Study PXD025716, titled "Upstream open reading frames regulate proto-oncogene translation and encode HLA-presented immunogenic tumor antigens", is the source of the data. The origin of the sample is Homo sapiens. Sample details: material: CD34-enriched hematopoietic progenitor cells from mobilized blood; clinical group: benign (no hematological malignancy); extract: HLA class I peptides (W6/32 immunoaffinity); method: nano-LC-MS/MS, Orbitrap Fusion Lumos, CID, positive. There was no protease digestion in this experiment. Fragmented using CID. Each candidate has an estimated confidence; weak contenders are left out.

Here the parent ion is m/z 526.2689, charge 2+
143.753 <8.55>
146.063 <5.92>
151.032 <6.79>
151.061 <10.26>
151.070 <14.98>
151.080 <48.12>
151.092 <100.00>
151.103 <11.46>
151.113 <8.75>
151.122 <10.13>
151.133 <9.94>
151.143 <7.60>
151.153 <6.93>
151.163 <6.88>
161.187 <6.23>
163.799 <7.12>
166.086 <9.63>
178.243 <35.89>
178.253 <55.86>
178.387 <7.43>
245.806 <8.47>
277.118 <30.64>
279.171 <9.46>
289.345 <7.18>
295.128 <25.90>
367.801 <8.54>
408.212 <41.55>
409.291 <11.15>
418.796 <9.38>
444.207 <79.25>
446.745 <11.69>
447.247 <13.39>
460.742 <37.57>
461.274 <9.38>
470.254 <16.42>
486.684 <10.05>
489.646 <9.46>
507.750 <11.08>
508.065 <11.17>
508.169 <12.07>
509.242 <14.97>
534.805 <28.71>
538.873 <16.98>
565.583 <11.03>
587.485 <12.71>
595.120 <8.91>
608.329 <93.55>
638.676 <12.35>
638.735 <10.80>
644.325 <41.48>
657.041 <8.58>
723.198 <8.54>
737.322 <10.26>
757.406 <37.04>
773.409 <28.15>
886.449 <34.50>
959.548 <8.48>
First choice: SENISLIEF - very strong
Theoretical neutral mass: 1050.5233 Da
Explained intensity: 35%
Cleavages seen: 4 of 8
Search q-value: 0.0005
Organism: Homo sapiens
Identified fragments: y5 at 608.329, b4 at 444.207, y3 at 408.212, b6 at 644.325, b7 at 757.406, b8 at 886.449, y2-H2O at 277.118, y2 at 295.128, y1 at 166.086